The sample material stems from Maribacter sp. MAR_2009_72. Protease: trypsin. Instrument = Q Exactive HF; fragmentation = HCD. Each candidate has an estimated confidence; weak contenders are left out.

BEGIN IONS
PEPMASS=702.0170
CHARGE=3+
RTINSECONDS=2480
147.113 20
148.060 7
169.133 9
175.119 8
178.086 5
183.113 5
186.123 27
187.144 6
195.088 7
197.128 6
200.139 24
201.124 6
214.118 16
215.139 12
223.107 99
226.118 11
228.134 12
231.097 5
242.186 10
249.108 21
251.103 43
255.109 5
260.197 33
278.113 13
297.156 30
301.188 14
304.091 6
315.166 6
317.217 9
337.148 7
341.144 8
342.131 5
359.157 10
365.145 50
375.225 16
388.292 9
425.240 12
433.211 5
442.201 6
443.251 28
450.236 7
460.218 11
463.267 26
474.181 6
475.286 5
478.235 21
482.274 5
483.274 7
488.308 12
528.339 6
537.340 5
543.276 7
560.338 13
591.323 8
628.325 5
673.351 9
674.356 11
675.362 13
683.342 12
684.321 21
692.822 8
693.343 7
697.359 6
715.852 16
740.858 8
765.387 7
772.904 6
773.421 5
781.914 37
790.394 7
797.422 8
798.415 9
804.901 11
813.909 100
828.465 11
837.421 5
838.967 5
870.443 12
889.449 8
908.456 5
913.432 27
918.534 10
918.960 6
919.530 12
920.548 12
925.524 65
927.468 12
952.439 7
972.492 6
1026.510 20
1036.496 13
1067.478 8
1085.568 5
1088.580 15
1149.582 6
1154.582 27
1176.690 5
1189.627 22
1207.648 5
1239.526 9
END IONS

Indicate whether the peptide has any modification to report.
Modified: yes (oxidation on M11).

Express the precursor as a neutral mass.
Result 2103.029 Da; calc: (m/z − 1.00728) × 3.

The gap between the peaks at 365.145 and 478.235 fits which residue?
The match is leucine or isoleucine (L/I): gap 113.090, residue mass 113.084.

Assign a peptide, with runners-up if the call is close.
SYNLPVGSHIM[Oxidation]VDDGDKIK [almost certain, 99%]

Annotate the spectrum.
147.113: y1, 260.197: y2, 388.292: y3, 560.338: y5, 675.362: y6, 790.394: y7, 1036.496: y9, 1149.582: y10, 715.852: y13++, 765.387: y14++, 813.909: y15++, 870.443: y16++, 927.468: y17++, 251.103: b2, 365.145: b3, 478.235: b4, 674.356: b6, 242.186: y2-H2O, 972.492: y9-CH4SO, 781.914: y15-CH4SO++, 804.901: y15-H2O++, 918.960: y17-NH3++, 460.218: b4-H2O, 223.107: a2, 337.148: a3, 450.236: a4, 591.323: PVGSHI internal

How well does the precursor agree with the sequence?
The expected m/z is 702.0175, making the error -0.7 ppm.

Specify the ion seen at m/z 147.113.
Ion: y1. m/z: 147.113. Corresponds to the last residue (K), charge 1+.